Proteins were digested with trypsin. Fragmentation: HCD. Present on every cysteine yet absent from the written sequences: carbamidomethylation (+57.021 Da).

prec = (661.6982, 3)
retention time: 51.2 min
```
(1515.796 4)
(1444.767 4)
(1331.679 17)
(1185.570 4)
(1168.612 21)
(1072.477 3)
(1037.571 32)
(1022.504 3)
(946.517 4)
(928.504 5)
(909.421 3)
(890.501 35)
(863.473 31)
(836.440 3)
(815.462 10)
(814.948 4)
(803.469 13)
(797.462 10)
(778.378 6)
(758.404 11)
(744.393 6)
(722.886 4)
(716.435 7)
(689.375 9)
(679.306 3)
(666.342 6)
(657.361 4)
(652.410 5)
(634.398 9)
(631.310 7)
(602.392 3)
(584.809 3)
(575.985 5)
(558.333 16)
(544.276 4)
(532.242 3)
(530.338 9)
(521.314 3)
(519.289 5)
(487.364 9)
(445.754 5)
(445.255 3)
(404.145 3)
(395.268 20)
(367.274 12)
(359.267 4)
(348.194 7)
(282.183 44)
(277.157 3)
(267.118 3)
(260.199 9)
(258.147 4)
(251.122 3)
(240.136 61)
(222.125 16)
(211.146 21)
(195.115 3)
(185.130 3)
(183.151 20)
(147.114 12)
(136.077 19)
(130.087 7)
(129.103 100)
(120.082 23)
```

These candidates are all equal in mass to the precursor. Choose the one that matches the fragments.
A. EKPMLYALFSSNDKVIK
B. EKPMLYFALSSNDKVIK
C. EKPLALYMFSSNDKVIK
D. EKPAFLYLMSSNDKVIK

C, namely EKPLALYMFSSNDKVIK.

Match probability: 99%
Assigned peaks:
- 120.08: imm F
- 129.10: y1-H2O
- 130.09: y1-NH3
- 136.08: imm Y
- 147.11: y1
- 183.15: PL-CO internal
- 185.13: LA internal
- 211.15: PL internal
- 240.14: b2-H2O
- 258.15: b2
- 260.20: y2
- 277.16: LY internal
- 282.18: PLA internal
- 348.19: ALY internal
- 359.27: y3
- 395.27: PLAL internal
- 404.15: SSND internal
- 445.75: y8^2
- 487.36: y4
- 519.29: y9^2
- 521.31: b5-H2O
- 558.33: PLALY internal
- 575.99: y15^3
- 584.81: y10^2
- 602.39: y5
- 634.40: b6-H2O
- 652.41: b6
- 666.34: y11^2
- 689.38: PLALYM internal
- 716.44: y6
- 722.89: y12^2
- 758.40: y13^2
- 797.46: b7-H2O
- 803.47: y7
- 814.95: y14^2
- 863.47: y15^2
- 890.50: y8
- 928.50: b8-H2O
- 946.52: b8
- 1037.57: y9
- 1168.61: y10
- 1331.68: y11
- 1444.77: y12
- 1515.80: y13